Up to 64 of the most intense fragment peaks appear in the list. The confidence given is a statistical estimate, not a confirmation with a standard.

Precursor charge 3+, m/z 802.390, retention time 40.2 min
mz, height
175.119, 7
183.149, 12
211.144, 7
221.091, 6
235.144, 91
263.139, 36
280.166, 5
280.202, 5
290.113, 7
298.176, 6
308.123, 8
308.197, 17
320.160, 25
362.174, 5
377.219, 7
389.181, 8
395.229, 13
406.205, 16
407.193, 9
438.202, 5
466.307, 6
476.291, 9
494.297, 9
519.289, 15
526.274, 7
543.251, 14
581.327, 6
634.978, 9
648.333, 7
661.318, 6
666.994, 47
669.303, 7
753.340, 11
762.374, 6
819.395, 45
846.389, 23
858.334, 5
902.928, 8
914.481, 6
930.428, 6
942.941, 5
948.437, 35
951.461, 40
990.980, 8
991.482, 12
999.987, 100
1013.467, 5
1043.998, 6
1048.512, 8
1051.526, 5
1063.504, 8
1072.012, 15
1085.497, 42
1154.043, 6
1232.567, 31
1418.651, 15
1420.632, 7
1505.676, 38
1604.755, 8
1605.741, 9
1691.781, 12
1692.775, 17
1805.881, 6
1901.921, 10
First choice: VYGSPPISVSWFHEGNEISSGR (0.99)
Calculated monoisotopic mass: 2404.1448 Da
Explained intensity: 83%
Bonds covered: 19 of 21
Protein match: Titin (A0A480SN35)
Protein positions: 3172-3193
Precursor neutral mass: 2404.148 Da
Order not fixed by the main ion series: V1-Y2, S20-G21
Assigned peaks: 175.119 is y(1)+ | 183.149 is internal PI-CO | 211.144 is internal PI | 221.091 is internal YG | 235.144 is a(2)+ | 263.139 is b(2)+ | 280.166 is internal PIS-H2O | 290.113 is internal YGS-H2O | 298.176 is internal PIS | 308.123 is internal YGS | 308.197 is internal PPI | 320.160 is b(3)+ | 389.181 is b(4)-H2O+ | 395.229 is internal SPPI | 406.205 is y(4)+ | 407.193 is b(4)+ | 494.297 is internal PPISV | 519.289 is y(5)+ | 543.251 is y(10)++ | 581.327 is internal PPISVS | 648.333 is y(6)+ | 753.340 is y(13)++ | 762.374 is y(7)+ | 819.395 is y(8)+ | 846.389 is y(15)++ | 902.928 is y(16)++ | 930.428 is y(9)-H2O+ | 942.941 is y(17)-NH3++ | 948.437 is y(9)+ | 951.461 is y(17)++ | 990.980 is y(18)-H2O++ | 991.482 is b(18)-H2O++ | 999.987 is y(18)++ | 1043.998 is b(19)++ | 1063.504 is y(20)-NH3++ | 1072.012 is y(20)++ | 1085.497 is y(10)+ | 1232.567 is y(11)+ | 1418.651 is y(12)+ | 1505.676 is y(13)+ | 1604.755 is y(14)+ | 1691.781 is y(15)+ | 1692.775 is y(15)+ M+1 | 1901.921 is y(17)+

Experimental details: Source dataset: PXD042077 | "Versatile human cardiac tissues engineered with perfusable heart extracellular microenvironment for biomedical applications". The sample material stems from Sus scrofa domesticus. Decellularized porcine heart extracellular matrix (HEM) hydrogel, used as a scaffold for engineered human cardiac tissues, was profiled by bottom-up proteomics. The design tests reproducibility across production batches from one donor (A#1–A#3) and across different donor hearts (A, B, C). Sample conditions: material: decellularized heart extracellular matrix hydrogel. Proteins were cut into peptides with trypsin. The instrument in this experiment was Q Exactive HF; ions were fragmented by HCD.